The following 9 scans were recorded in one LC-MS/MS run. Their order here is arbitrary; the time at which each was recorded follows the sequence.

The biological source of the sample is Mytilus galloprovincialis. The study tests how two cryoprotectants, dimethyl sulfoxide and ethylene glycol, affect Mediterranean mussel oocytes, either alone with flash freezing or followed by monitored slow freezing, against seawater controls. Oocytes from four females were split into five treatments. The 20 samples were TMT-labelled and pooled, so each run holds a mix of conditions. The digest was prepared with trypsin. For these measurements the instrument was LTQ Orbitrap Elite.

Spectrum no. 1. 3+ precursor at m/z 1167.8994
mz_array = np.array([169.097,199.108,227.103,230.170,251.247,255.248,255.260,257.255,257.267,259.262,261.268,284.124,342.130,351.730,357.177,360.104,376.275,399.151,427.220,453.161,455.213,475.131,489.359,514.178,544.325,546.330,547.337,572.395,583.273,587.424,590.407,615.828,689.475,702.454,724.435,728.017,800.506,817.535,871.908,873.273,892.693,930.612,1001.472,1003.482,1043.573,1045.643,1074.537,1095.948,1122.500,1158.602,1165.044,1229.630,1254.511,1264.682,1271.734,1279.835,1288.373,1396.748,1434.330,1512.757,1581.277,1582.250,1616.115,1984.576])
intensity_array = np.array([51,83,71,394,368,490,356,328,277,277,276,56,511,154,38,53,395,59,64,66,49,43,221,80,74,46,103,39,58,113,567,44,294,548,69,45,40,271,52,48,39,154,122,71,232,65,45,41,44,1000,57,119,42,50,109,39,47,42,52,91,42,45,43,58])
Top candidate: (+229.16)-K(+229.16)DPEDDAPADDDEDDEPEDIQVTIK(+229.16)
Conf.: 0.99
Also possible: -
Explained peaks:
y1: 376.28
y2: 489.36
y3: 590.41
y4: 689.48
y5: 817.54
y6: 930.61
y7: 1045.64
y9: 1271.73
b1: 587.42
b2: 702.45
b2 2+: 351.73
b5: 1043.57
b6: 1158.60
b7: 1229.63
b10: 1512.76
b12 2+: 871.91
y3-H2O: 572.40
y5-NH3: 800.51
AP internal: 169.10
PE-CO internal: 199.11
PE internal: 227.10
DAP internal: 284.12
DPE internal: 342.13
DIQ internal: 357.18
EDD internal: 360.10
DDAP internal: 399.15
PEDI internal: 455.21
DDDE internal: 475.13
PADDD internal: 514.18
PEDIQ internal: 583.27
whole tag: 230.17
Eluted at 122.0 min

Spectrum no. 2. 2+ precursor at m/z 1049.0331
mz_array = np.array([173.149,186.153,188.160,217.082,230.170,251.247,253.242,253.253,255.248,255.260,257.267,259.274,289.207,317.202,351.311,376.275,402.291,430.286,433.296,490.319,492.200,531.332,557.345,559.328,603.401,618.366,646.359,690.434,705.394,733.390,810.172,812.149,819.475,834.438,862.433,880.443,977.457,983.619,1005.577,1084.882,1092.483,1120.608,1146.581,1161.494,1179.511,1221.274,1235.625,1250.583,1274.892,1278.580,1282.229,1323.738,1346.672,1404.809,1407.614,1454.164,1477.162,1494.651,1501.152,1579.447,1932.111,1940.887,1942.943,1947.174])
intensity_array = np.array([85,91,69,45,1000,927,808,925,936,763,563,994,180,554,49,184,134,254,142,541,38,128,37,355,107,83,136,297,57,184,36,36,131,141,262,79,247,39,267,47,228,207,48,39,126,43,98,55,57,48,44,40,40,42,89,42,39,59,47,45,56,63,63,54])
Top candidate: (+229.16)-SIESSEN(+0.98)DSVESIGGK(+229.16)
Conf.: 0.99
Also possible: -
Explained peaks:
y1: 376.28
y2: 433.30
y3: 490.32
y4: 603.40
y5: 690.43
y6: 819.48
y8: 1005.58
y9: 1120.61
y10: 1235.63
b1: 317.20
b2: 430.29
b3: 559.33
b4: 646.36
b5: 733.39
b6: 862.43
b7: 977.46
b8: 1092.48
b9: 1179.51
b10: 1278.58
b11: 1407.61
b12: 1494.65
y11-H2O: 1346.67
b9-H2O: 1161.49
a1: 289.21
a2: 402.29
a3: 531.33
a4: 618.37
a5: 705.39
a6: 834.44
whole tag: 230.17
Eluted at 106.6 min

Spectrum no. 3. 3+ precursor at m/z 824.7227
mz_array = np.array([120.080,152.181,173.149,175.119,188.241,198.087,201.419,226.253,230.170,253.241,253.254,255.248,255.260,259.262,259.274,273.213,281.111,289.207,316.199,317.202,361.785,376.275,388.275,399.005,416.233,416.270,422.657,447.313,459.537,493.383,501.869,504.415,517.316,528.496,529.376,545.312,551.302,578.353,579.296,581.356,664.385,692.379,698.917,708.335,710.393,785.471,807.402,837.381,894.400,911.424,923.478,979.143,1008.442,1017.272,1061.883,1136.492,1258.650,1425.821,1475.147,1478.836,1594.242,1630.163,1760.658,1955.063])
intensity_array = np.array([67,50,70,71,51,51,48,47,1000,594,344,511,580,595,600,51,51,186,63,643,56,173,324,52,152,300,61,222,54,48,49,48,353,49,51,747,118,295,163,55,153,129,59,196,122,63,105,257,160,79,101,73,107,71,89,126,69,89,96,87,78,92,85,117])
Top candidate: (+229.16)-GEYEEGNQNNNADMVMAK(+229.16)
Conf.: 0.99
Also possible: -
Explained peaks:
y1: 376.28
y2: 447.31
y3: 578.35
y6: 923.48
b2: 416.23
b3: 579.30
b4: 708.34
b5: 837.38
b6: 894.40
b7: 1008.44
b8: 1136.49
a3: 551.30
whole tag: 230.17
Eluted at 103.3 min

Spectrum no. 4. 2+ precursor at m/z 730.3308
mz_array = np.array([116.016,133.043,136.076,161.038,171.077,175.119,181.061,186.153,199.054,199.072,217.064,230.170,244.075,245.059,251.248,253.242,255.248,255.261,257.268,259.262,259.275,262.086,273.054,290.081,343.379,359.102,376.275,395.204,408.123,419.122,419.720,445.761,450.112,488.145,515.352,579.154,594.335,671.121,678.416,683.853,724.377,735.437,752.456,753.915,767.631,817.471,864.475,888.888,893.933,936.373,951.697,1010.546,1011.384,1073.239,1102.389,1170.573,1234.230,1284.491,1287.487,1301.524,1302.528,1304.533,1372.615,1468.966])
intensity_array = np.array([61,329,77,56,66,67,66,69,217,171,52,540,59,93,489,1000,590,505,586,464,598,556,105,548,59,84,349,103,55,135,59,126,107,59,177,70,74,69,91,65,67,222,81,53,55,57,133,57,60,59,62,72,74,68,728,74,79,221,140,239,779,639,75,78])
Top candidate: C(+57.02)EC(+57.02)EEGYRK(+229.16)
Conf.: 0.99
Also possible: -
Explained peaks:
y1: 376.28
y4: 752.46
y6: 1010.55
y7: 1170.57
b2: 290.08
b3: 450.11
b4: 579.15
y2-NH3: 515.35
y3-NH3: 678.42
y4-NH3: 735.44
y5-NH3: 864.48
a1: 133.04
a2: 262.09
EC(+57.02)E internal: 419.12
Y immonium: 136.08
whole tag: 230.17
Eluted at 46.0 min

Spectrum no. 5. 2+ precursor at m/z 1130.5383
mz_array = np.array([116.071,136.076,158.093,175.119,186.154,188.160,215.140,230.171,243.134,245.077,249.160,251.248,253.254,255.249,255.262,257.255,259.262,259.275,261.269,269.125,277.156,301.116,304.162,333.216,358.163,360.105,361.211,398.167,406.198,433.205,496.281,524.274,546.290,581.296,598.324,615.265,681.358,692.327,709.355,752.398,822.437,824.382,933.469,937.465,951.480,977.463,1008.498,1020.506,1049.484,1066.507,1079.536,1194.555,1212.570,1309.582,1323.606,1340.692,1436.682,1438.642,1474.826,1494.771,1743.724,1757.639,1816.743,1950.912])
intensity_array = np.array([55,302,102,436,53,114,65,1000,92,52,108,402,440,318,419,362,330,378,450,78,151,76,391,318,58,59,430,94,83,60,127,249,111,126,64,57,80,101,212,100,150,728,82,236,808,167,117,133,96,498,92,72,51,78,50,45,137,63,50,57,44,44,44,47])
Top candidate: (+229.16)-MYGQDLAADN(+0.98)EIYLEER
Conf.: 0.99
Also possible: -
Explained peaks:
y1: 175.12
y2: 304.16
y3: 433.21
y4: 546.29
y6: 822.44
y7: 951.48
y8: 1066.51
y11: 1323.61
y12: 1436.68
b1: 361.21
b2: 524.27
b3: 581.30
b4: 709.36
b5: 824.38
b6: 937.47
b7: 1008.50
b8: 1079.54
b11: 1438.64
y1-NH3: 158.09
y7-H2O: 933.47
y8-NH3: 1049.48
b4-NH3: 692.33
a1: 333.22
a2: 496.28
a4: 681.36
EI-CO internal: 215.14
EI internal: 243.13
N(+0.98)E internal: 245.08
IY-CO internal: 249.16
IY internal: 277.16
GQD internal: 301.12
N(+0.98)EI internal: 358.16
DN(+0.98)E internal: 360.11
EIY internal: 406.20
Y immonium: 136.08
whole tag: 230.17
Eluted at 139.1 min

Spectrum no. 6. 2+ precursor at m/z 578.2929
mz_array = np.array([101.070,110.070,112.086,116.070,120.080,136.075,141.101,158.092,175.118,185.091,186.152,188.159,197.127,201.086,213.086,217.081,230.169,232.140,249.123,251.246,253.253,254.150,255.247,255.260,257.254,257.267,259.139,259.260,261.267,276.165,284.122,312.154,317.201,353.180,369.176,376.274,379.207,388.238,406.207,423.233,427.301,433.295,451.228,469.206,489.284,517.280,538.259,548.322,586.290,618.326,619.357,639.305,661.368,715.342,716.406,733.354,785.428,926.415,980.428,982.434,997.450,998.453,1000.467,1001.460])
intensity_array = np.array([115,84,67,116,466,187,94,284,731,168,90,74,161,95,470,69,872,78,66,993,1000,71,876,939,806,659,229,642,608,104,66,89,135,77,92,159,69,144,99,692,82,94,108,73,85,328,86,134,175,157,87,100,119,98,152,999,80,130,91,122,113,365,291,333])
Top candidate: (+229.16)-SAETDFTR
Conf.: 0.99
Also possible: -
Explained peaks:
y1: 175.12
y2: 276.17
y3: 423.23
y4: 538.26
y5: 639.31
b1: 317.20
b2: 388.24
b3: 517.28
b4: 618.33
b5: 733.35
y1-NH3: 158.09
y2-NH3: 259.14
y3-NH3: 406.21
b5-H2O: 715.34
a3: 489.28
R-NH3 immonium: 112.09
F immonium: 120.08
whole tag: 230.17
Eluted at 70.5 min

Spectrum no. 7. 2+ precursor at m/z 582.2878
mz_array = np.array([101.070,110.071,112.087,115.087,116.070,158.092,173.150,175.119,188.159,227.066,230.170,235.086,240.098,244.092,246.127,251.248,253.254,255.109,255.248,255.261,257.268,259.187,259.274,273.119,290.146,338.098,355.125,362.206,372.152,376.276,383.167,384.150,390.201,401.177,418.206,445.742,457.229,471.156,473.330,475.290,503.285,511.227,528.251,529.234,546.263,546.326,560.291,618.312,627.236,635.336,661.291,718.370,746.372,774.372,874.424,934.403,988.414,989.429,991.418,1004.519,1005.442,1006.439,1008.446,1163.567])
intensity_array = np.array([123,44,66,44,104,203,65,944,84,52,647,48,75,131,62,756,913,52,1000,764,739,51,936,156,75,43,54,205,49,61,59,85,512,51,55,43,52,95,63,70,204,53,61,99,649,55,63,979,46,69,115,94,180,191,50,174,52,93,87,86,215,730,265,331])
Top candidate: (+229.16)-C(+57.02)LDQQN(+0.98)R
Conf.: 0.99
Also possible: -
Explained peaks:
y1: 175.12
y2: 290.15
y3: 418.21
y4: 546.26
y5: 661.29
y6: 774.37
b1: 390.20
b2: 503.29
b3: 618.31
b4: 746.37
b5: 874.42
y1-NH3: 158.09
y2-NH3: 273.12
y3-NH3: 401.18
y4-H2O: 528.25
y4-NH3: 529.23
a1: 362.21
a2: 475.29
a4: 718.37
prec: 1163.57
DQQ internal: 372.15
Q immonium: 101.07
R-NH3 immonium: 112.09
whole tag: 230.17
Eluted at 54.3 min

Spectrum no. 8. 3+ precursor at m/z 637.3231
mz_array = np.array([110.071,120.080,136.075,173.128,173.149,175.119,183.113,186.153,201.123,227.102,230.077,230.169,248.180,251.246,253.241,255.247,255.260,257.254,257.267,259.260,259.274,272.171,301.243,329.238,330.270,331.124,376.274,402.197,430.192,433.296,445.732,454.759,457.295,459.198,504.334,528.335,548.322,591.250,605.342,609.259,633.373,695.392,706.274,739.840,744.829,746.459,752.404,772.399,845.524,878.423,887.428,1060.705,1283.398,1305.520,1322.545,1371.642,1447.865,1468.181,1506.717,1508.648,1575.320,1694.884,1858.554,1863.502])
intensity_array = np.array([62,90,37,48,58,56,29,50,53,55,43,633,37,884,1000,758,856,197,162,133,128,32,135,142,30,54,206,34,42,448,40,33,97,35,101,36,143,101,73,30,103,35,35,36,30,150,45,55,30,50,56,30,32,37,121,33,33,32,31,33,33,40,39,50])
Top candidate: (+229.16)-VQAEDDDRGFN(+0.98)GK(+229.16)
Conf.: 0.99
Also possible: -
Explained peaks:
y1: 376.27
y2: 433.30
y3: 548.32
y4: 695.39
y5: 752.40
y6 2+: 454.76
b1: 329.24
b2: 457.30
b3: 528.34
b5: 772.40
b6: 887.43
a1: 301.24
F immonium: 120.08
whole tag: 230.17
Eluted at 82.5 min

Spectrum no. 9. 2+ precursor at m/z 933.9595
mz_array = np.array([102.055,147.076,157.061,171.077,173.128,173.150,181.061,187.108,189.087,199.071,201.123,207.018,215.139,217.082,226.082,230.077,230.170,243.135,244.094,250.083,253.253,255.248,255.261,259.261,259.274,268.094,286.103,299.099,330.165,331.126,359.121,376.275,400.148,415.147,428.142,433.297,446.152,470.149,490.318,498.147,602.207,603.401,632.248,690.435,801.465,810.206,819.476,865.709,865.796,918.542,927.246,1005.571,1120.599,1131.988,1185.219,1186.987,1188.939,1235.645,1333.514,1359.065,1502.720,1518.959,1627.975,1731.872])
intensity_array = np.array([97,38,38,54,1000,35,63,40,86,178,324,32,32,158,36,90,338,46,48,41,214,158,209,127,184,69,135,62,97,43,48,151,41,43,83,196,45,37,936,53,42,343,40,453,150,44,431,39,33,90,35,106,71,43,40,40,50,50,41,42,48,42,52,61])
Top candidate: SIESSENDSVESIGGK(+229.16)
Conf.: 0.99
Also possible: -
Explained peaks:
y1: 376.28
y2: 433.30
y3: 490.32
y4: 603.40
y5: 690.44
y6: 819.48
y7: 918.54
y8: 1005.57
y9: 1120.60
b2: 201.12
b3: 330.17
y6-H2O: 801.47
a2: 173.13
SV internal: 187.11
ES-CO internal: 189.09
ES-H2O internal: 199.07
IE-CO internal: 215.14
ES internal: 217.08
EN-H2O internal: 226.08
ND internal: 230.08
IE internal: 243.14
EN internal: 244.09
SEN internal: 331.13
END internal: 359.12
SEND internal: 446.15
E immonium: 102.06
whole tag: 230.17
Eluted at 91.9 min